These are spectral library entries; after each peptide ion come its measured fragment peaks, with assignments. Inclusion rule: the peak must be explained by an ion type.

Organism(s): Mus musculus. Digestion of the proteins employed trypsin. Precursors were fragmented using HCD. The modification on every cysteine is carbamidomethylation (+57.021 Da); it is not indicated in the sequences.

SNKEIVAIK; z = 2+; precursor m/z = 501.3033
(72.08; 126) Imm-V
(84.08; 375) Imm-K-NH3
(86.10; 533) Imm-L/I
(102.05; 154) Imm-E
(129.10; 1000) y1-H2O
(130.09; 424) y1-NH3
(147.11; 833) y1
(185.05; 98) b2-NH3
(202.08; 134) b2
(260.19; 184) y2
(331.23; 149) y3
(392.25; 112) y7-NH3++
(400.76; 169) y7++
(430.30; 130) y4
(492.79; 85) prec-NH3++
(543.38; 170) y5
(572.29; 95) b5
(742.40; 124) b7
(800.51; 165) y7
Confidence: 99%

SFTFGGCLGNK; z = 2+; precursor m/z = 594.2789
(84.08; 142) Imm-K-NH3
(86.10; 554) Imm-L/I
(120.08; 422) Imm-F
(129.10; 416) y1-H2O
(130.09; 129) y1-NH3
(143.12; 54) int LG-CO
(147.11; 208) y1
(171.11; 47) int LG
(207.11; 1000) a2
(221.13; 297) int FT-CO
(231.11; 51) int FT-H2O
(235.11; 363) b2
(249.12; 90) int FT
(261.16; 73) y2
(318.14; 140) b3-H2O
(318.18; 124) y3
(336.16; 130) b3
(431.26; 76) y4
(468.22; 49) y9-H2O++
(648.31; 160) y6
(705.33; 522) y7
(852.40; 278) y8
(953.45; 234) y9
Confidence: 99%

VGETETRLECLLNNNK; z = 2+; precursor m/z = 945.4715
(130.09; 133) y1-NH3
(147.11; 249) y1
(229.09; 118) int NN
(244.13; 122) y2-NH3
(261.15; 320) y2
(358.17; 144) y3-NH3
(375.20; 266) y3
(472.21; 284) y4-NH3
(489.24; 522) y4
(602.33; 203) y5
(773.37; 163) b7
(815.40; 139) b14++
(875.43; 175) y7
(886.45; 153) b8
(936.46; 361) prec-H2O++
(936.96; 1000) prec-NH3++
(1015.51; 431) b9
(1175.53; 160) b10
(1260.62; 213) a11
(1288.62; 336) b11
(1401.70; 661) b12
(1498.69; 434) b13-NH3
(1515.74; 300) b13
(1629.79; 160) b14
(1743.80; 119) b15
Confidence: 99%

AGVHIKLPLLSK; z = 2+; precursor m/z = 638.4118
(101.07; 91) a2
(110.07; 1000) Imm-H
(129.10; 436) y1-H2O
(130.09; 142) y1-NH3
(147.11; 279) y1
(216.13; 87) y2-H2O
(234.15; 310) y2
(337.20; 92) a4
(347.23; 91) y3
(365.19; 241) b4
(450.28; 90) a5
(452.32; 53) int IKLP
(465.30; 65) b9++
(478.28; 181) b5
(521.84; 58) b10++
(524.85; 259) y9++
(557.37; 146) y5
(670.45; 69) y6
(719.46; 101) b7
(798.55; 145) y7
(911.63; 105) y8
(1042.67; 61) b10
Confidence: 99%